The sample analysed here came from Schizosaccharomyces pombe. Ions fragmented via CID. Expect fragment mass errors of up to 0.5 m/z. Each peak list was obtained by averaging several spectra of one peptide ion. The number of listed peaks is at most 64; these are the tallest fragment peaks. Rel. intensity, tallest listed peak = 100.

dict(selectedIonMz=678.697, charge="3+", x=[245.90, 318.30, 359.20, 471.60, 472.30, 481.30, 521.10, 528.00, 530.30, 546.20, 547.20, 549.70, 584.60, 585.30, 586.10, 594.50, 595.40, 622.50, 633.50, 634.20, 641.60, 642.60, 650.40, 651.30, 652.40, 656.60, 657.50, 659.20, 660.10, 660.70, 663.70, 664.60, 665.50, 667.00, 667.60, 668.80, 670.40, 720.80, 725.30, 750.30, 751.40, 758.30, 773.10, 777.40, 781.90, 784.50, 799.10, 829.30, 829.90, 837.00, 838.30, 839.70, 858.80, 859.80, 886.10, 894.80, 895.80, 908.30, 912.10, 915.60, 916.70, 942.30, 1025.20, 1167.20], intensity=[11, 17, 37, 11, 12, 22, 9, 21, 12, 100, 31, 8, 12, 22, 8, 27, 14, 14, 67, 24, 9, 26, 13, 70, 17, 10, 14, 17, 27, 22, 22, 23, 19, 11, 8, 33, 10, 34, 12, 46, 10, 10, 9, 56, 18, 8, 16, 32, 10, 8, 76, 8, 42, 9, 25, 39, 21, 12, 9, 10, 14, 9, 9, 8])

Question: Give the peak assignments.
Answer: 318.30 is y3; 481.30 is y4; 594.50 is y5; 651.30 is y6; 750.30 is y7; 725.30 is y14^2; 781.90 is y15^2; 838.30 is y16^2; 894.80 is y17^2; 245.90 is b2; 359.20 is b3; 472.30 is b4; 585.30 is b5; 942.30 is b8; 549.70 is b10^2; 720.80 is b14^2; 777.40 is b15^2; 858.80 is b16^2; 595.40 is y5 M+1; 652.40 is y6 M+1; 751.40 is y7 M+1

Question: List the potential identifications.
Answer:
* NMIILPEMVGSVVGIYNGK, probability 99%

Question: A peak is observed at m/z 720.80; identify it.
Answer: For m/z 720.80, the assignment is b14^2: the first 14 residues (NMIILPEMVGSVVG), charge 2+.

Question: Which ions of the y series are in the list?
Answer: y3, y4, y5, y6, y7, y14, y15, y16 and y17.